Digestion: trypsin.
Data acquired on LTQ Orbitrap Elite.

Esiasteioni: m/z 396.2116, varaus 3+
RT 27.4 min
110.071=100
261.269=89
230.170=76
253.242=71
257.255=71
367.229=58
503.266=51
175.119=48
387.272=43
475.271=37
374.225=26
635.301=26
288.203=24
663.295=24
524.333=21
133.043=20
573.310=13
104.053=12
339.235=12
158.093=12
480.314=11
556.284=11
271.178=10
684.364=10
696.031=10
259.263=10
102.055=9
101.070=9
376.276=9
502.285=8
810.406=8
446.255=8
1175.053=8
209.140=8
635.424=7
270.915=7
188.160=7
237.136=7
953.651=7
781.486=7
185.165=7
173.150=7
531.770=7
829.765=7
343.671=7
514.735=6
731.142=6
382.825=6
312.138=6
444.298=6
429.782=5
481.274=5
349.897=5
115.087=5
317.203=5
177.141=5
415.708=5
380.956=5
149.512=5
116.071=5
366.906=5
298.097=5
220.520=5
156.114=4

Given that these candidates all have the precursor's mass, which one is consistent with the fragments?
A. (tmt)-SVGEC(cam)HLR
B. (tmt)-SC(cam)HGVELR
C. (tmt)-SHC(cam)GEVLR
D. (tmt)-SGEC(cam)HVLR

D
Totals of matched b and y ions: 3 for A, 3 for B, 4 for C and 9 for D.

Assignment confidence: high, 99%
Marked peaks: 110.071 (immonium H) | 230.170 (intact tag) | 503.266 (b3) | 175.119 (y1) | 387.272 (y3) | 475.271 (a3) | 374.225 (b2) | 635.301 (a4) | 288.203 (y2) | 663.295 (b4) | 524.333 (y4) | 133.043 (immonium C(cam)) | 158.093 (y1-NH3) | 271.178 (y2-NH3) | 684.364 (y5) | 102.055 (immonium E) | 317.203 (b1)